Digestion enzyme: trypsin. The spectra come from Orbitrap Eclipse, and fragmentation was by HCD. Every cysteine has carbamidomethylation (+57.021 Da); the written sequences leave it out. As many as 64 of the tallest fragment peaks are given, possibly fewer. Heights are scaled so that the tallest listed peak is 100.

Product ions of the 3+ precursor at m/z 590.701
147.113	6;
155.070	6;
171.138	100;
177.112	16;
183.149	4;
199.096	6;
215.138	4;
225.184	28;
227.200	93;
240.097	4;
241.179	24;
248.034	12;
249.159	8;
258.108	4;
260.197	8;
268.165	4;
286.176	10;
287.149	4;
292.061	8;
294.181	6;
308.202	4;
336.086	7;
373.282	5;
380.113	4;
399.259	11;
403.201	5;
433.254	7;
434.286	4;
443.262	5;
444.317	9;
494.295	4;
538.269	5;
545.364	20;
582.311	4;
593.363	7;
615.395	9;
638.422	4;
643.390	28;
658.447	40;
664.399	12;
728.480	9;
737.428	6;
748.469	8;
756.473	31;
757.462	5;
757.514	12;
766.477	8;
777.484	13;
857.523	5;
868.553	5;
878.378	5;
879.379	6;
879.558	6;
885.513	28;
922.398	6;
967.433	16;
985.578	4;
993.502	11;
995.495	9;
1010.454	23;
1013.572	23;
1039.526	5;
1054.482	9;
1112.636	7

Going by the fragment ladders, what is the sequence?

With a charge of 3+, the precursor at m/z 590.701 amounts to 1769.081 Da as a neutral molecule.

y ladder from the C-terminus, baseline water + proton = 19.018:
y1 147.113: +128.095 = K
y2 260.197: +113.084 = L/I
y3 373.282: +113.085 = L/I
y4 444.317: +71.035 = A
y5 545.364: +101.047 = T
y6 658.447: +113.083 = L/I
y7 757.514: +99.067 = V
What is left from the last y ion to MH+: 1012.57 = residues left unassigned

b ions read from the N-terminal end; the starting point is a proton (1.007):
b? 433.254: +432.247 = residues left unassigned
b? 643.390: +210.136 = maybe L/I + P; order not shown
b? 756.473: +113.083 = L/I
b? 885.513: +129.040 = E
b? 1013.572: +128.059 = Q
b? 1112.636: +99.064 = V

That gives [432.247 Da][210.136 Da]LEQVLTALLK; these steps do not settle the rest. Mass does not tell L from I, so L stands for either.

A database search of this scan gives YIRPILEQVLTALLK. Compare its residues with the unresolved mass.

- YIR: calculated 432.249, observed 432.247
- PI: calculated 210.137, observed 210.136
The whole peptide comes to 1769.081 Da, against 1769.081 measured.

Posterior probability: 99%
Identified fragments: 147.113 y1, 260.197 y2, 373.282 y3, 444.317 y4, 545.364 y5, 658.447 y6, 757.514 y7, 433.254 b3, 643.390 b5, 756.473 b6, 885.513 b7, 443.262 b7^2, 1013.572 b8, 1112.636 b9, 868.553 y8-17, 434.286 y8-18^2, 249.159 a2, 615.395 a5, 728.480 a6, 857.523 a7, 985.578 a8, 268.165 LTA-18 internal, 286.176 LTA internal, 399.259 LTAL internal